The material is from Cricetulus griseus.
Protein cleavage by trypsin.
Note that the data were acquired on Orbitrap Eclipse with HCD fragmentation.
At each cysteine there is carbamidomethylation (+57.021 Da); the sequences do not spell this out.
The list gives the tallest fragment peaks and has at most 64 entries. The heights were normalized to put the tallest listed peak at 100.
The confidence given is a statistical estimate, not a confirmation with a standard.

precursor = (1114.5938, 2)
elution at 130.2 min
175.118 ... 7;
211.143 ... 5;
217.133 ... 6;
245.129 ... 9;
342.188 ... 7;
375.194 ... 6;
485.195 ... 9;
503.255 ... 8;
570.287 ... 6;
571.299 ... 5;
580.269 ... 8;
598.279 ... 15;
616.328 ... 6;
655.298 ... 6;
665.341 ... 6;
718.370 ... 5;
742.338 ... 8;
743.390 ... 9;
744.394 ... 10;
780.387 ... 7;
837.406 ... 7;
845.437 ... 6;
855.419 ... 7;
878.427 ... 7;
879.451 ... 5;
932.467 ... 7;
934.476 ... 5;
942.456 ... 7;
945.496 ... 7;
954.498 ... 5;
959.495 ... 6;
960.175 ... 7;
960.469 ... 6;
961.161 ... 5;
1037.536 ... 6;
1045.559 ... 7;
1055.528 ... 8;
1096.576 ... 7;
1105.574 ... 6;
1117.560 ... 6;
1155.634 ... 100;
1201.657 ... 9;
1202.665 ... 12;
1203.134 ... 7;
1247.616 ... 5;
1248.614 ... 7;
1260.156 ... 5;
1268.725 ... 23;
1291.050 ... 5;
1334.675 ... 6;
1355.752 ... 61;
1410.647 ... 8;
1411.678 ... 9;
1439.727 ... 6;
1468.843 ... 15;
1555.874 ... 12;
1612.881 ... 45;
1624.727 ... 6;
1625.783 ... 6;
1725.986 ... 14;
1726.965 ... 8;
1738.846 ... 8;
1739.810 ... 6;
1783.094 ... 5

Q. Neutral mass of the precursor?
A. 2227.173 Da, the result of (m/z minus 1.00728) times 2.

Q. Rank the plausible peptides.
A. GEGTGTLGSISLPLSELLQAER
Reliability: firm, 99%

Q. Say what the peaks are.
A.
* 1155.634 = y10
* 1355.752 = y12
* 1612.881 = y15
* 1268.725 = y11
* 598.279 = b7-18
* 1468.843 = y13
* 1725.986 = y16
* 1555.874 = y14
* 485.195 = b6-18
* 1055.528 = b12-18
* 742.338 = b9-18
* 503.255 = y4
* 855.419 = b10-18
* 932.467 = a11
* 175.118 = y1
* 942.456 = b11-18
* 945.496 = y8
* 1105.574 = precursor-18^2
* 375.194 = y3
* 960.469 = b11
* 655.298 = b8-18
* 211.143 = int. LP

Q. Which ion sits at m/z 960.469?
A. m/z 960.469 is labelled b11, which refers to the first 11 residues (GEGTGTLGSIS), charge 1+.

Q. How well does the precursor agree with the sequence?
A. Theoretical m/z 1114.5921; mass error +1.6 ppm.